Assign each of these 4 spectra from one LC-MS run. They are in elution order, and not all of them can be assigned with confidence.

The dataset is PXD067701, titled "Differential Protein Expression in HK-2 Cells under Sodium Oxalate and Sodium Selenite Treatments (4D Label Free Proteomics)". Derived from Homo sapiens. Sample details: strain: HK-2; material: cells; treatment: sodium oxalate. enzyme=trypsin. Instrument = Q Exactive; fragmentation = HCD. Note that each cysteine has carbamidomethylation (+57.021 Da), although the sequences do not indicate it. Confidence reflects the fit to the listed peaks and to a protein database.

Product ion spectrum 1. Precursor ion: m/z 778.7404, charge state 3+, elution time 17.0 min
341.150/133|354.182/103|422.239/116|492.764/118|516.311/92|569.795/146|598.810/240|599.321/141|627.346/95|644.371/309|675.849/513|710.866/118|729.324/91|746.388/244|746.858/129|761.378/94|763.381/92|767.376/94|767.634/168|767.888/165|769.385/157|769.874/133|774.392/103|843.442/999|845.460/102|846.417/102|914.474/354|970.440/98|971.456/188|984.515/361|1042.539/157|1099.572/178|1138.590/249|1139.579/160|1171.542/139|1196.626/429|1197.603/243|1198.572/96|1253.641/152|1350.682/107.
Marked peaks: {"341.150": "internal PEN", "354.182": "internal PGGAA", "492.764": "b8++", "516.311": "b4+", "569.795": "b10++", "598.810": "y12++", "627.346": "b5-NH3+", "644.371": "b5+", "675.849": "y14++", "710.866": "b14++", "746.388": "y6+", "843.442": "y7+", "914.474": "y8+", "984.515": "b8+", "1042.539": "y10+", "1099.572": "y11+", "1138.590": "b10+", "1196.626": "y12+", "1253.641": "y13+", "1350.682": "y14+"}
Best candidate: KHHLQPENPGPGGAAPSLEQNR
Confidence: 90%
Modifications: none
Chemical formula: C99H156N34O32
Mass error: +15.8 ppm
Intensity explained: 66%
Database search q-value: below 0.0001
Source protein: Ribosomal RNA processing protein 1 homolog B (RRP1B, Q14684)
Neutral mass: 2333.199 Da

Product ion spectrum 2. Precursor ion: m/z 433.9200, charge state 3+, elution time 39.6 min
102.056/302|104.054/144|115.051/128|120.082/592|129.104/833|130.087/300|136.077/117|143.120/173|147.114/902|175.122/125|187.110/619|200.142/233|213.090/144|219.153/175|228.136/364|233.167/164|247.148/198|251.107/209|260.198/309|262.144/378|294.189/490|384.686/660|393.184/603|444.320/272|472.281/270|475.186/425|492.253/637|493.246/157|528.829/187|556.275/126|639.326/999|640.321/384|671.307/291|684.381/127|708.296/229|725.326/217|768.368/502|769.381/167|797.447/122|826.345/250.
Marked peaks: {"102.056": "a1+", "129.104": "y1-H2O+", "130.087": "y1-NH3+", "147.114": "y1+", "260.198": "y2+", "444.320": "y4+", "472.281": "y8++", "528.829": "y9++", "725.326": "b6-H2O+"}
Best candidate: ENLDRDIALLK
Confidence: 95%
Modifications: none
Chemical formula: C56H98N16O19
Mass error: +14.4 ppm
Intensity explained: 27%
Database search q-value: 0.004
Source protein: Prothrombin (F2, P00735)
Neutral mass: 1298.738 Da

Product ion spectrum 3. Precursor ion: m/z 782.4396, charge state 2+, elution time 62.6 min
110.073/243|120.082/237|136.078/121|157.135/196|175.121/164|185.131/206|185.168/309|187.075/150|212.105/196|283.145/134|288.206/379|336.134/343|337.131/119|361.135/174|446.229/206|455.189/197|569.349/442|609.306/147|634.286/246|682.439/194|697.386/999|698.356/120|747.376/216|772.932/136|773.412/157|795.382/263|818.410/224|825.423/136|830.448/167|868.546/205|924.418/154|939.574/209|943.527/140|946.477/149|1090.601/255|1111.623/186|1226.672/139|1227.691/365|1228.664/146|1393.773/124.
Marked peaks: {"175.121": "y1+", "212.105": "internal PGG", "283.145": "internal PGGA", "569.349": "y5+", "682.439": "y6+", "697.386": "y15++", "939.574": "y9+", "1111.623": "y11+"}
Best candidate: AVPGGAGDASVLPSLPR
Confidence: 90%
Modifications: none
Chemical formula: C68H114N20O22
Mass error: +14.7 ppm
Intensity explained: 28%
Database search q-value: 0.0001
Source protein: Regulator of microtubule dynamics protein 3 (RMDN3, Q96TC7)
Neutral mass: 1562.865 Da

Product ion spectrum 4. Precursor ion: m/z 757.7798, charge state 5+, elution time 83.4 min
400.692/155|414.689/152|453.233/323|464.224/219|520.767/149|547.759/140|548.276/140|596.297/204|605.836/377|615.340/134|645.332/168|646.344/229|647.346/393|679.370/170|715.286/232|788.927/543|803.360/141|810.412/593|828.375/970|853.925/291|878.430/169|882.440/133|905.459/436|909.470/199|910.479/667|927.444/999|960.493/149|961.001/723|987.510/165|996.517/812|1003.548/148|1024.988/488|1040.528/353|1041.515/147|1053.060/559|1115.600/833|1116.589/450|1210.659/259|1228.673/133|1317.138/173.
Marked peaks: {"520.767": "y9++", "547.759": "b10++", "596.297": "b11++", "647.346": "y6+", "803.360": "b7+", "810.412": "y7+", "927.444": "b17-H2O++", "1040.528": "y9+"}
Best candidate: YGPQYGHPPPPPPPPEYGPHADSPVLMVYGLDQSK
Confidence: 60%
Neutral mass: 3783.863 Da